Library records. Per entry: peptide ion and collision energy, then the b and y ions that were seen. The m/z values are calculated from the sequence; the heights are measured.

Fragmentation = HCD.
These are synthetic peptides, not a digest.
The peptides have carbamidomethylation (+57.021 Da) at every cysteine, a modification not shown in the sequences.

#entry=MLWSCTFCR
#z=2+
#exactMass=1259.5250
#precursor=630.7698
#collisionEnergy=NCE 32
[175.119, 43%] = y1
[245.132, 23%] = b2
[335.150, 10%] = y2
[431.211, 7%] = b3
[482.218, 14%] = y3
[508.707, 12%] = y7^2+
[583.266, 25%] = y4
[743.296, 47%] = y5
[830.328, 100%] = y6
[1016.408, 99%] = y7
[1129.492, 13%] = y8

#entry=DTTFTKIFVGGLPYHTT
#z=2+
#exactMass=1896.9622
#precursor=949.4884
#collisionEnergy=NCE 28
[120.066, 1%] = y1
[217.082, 3%] = b2
[318.130, 11%] = b3
[358.172, 46%] = y3
[465.198, 11%] = b4
[521.235, 5%] = y4
[566.246, 26%] = b5
[584.306, 2%] = b11^2+
[618.288, 100%] = y5
[640.848, 3%] = b12^2+
[666.869, 7%] = y12^2+
[689.374, 2%] = b13^2+
[694.341, 12%] = b6
[717.393, 10%] = y13^2+
[731.372, 10%] = y6
[788.394, 10%] = y7
[790.927, 10%] = y14^2+
[807.425, 51%] = b7
[839.435, 56%] = b15^2+
[841.451, 11%] = y15^2+
[845.415, 57%] = y8
[889.959, 53%] = b16^2+
[891.975, 15%] = y16^2+
[944.484, 27%] = y9
[954.493, 23%] = b8
[1053.562, 24%] = b9
[1091.552, 47%] = y10
[1110.583, 6%] = b10
[1167.604, 7%] = b11
[1204.636, 28%] = y11
[1280.688, 28%] = b12
[1332.731, 10%] = y12
[1433.779, 6%] = y13
[1540.805, 3%] = b14

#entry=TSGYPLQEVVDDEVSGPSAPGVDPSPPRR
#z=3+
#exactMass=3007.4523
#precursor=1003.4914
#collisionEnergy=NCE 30
[175.119, 26%] = y1
[189.087, 18%] = b2
[246.108, 18%] = b3
[355.209, 42%] = y6^2+
[539.294, 19%] = y10^2+
[709.410, 89%] = y6
[852.937, 20%] = y17^2+
[910.450, 18%] = y18^2+
[967.964, 19%] = y19^2+
[975.478, 18%] = b9
[1017.498, 28%] = y20^2+
[1067.032, 27%] = y21^2+
[1131.553, 34%] = y22^2+
[1195.583, 27%] = y23^2+
[1300.651, 100%] = y25^2+

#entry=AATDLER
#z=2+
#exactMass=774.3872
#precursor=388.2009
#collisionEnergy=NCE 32
[143.081, 28%] = b2
[175.119, 100%] = y1
[304.162, 9%] = y2
[417.246, 60%] = y3
[532.273, 50%] = y4
[633.320, 75%] = y5
[704.357, 11%] = y6

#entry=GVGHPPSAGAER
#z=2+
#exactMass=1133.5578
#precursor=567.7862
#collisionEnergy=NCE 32
[175.119, 5%] = y1
[344.175, 4%] = y7^2+
[351.178, 22%] = b4
[352.180, 2%] = b8^2+
[392.701, 24%] = y8^2+
[448.230, 4%] = b5
[461.230, 5%] = y9^2+
[489.741, 3%] = y10^2+
[503.257, 2%] = y5
[590.289, 3%] = y6
[687.342, 17%] = y7
[784.395, 100%] = y8

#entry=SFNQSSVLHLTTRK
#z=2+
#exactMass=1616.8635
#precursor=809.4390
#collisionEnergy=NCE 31
[147.113, 11%] = y1
[235.108, 34%] = b2
[303.214, 8%] = y2
[349.151, 19%] = b3
[404.262, 15%] = y3
[477.209, 18%] = b4
[505.309, 54%] = y4
[564.241, 12%] = b5
[571.338, 14%] = y10^2+
[618.393, 64%] = y5
[635.367, 11%] = y11^2+
[651.273, 6%] = b6
[692.389, 59%] = y12^2+
[736.386, 22%] = b13^2+
[750.342, 7%] = b7
[755.452, 100%] = y6
[765.923, 10%] = y13^2+
[863.426, 7%] = b8
[868.536, 73%] = y7
[967.605, 26%] = y8
[1000.485, 21%] = b9
[1054.637, 57%] = y9
[1113.569, 17%] = b10
[1141.669, 82%] = y10
[1269.727, 19%] = y11

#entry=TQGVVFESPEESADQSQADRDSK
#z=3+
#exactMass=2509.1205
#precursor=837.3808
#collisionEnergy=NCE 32
[147.113, 7%] = y1
[230.114, 100%] = b2
[234.145, 36%] = y2
[287.135, 93%] = b3
[349.172, 3%] = y3
[386.203, 42%] = b4
[485.272, 7%] = b5
[505.273, 19%] = y4
[517.747, 3%] = y9^2+
[620.300, 11%] = y5
[654.295, 4%] = y12^2+
[691.337, 10%] = y6
[718.816, 5%] = y13^2+
[819.396, 12%] = y7
[831.864, 75%] = y15^2+
[875.380, 69%] = y16^2+
[906.428, 16%] = y8
[939.901, 19%] = y17^2+
[1013.435, 59%] = y18^2+
[1034.486, 26%] = y9
[1062.969, 57%] = y19^2+
[1112.504, 4%] = y20^2+
[1141.014, 28%] = y21^2+
[1149.513, 16%] = y10
[1220.550, 11%] = y11
[1290.585, 4%] = b12
[1307.582, 20%] = y12
[1436.625, 8%] = y13
[1662.720, 23%] = y15
[1749.752, 7%] = y16

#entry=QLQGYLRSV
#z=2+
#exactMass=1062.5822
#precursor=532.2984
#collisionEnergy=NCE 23
[118.086, 3%] = y1
[205.118, 8%] = y2
[242.150, 26%] = b2
[361.219, 28%] = y3
[370.208, 10%] = b3
[411.727, 20%] = y7^2+
[427.230, 1%] = b4
[468.269, 4%] = y8^2+
[473.759, 5%] = b8^2+
[474.303, 48%] = y4
[590.293, 2%] = b5
[637.367, 17%] = y5
[694.388, 100%] = y6
[822.447, 77%] = y7
[935.531, 6%] = y8

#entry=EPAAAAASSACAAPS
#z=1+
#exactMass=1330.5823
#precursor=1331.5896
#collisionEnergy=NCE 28
[203.103, 6%] = y2
[369.177, 6%] = b4
[440.214, 16%] = b5
[505.208, 3%] = y5
[511.251, 35%] = b6
[582.288, 53%] = b7
[669.320, 27%] = b8
[756.352, 14%] = b9
[827.389, 25%] = b10
[987.420, 28%] = b11
[1058.457, 60%] = b12
[1129.494, 100%] = b13